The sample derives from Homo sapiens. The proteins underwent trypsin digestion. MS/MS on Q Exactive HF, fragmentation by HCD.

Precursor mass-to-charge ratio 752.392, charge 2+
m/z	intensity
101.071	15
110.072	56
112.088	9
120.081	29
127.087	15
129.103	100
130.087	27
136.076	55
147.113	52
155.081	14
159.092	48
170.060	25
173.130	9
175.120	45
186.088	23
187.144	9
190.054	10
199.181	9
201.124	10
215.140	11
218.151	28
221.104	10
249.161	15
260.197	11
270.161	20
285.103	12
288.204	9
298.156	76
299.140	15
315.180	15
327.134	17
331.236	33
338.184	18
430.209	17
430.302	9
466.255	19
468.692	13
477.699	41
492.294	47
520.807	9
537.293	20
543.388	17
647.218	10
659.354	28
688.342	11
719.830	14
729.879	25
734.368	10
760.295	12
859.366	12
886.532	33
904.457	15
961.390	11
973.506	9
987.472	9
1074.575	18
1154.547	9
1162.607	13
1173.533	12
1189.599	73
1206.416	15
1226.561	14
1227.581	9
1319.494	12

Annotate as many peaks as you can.
y1+ +K: 147.113
y2+ +A: 218.151
y3+ +L: 331.236
y4+ +V: 430.302
y5+ +L: 543.388
y9+: 973.506
y10+ +T: 1074.575
y11+ +D: 1189.599
y12++ +K: 659.354
b2+ +WK: 315.180
b3+ +D: 430.209
b8+: 961.390
b10+ +LV: 1173.533
y1-H2O+: 129.103
y1-NH3+: 130.087
y2-NH3+: 201.124
b2-NH3+: 298.156
imm(W): 159.092

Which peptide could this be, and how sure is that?
WKDTDEADLVLAK
Estimated confidence: near certain, 99%

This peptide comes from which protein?
Chromobox protein homolog 5 (CBX5, P45973), residues 142 to 154.

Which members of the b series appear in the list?
b2, b3, b8 and b10.

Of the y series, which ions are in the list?
y1, y2, y3, y4, y5, y9, y10, y11 and y12.

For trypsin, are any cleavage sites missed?
Uncut after K2; total 1.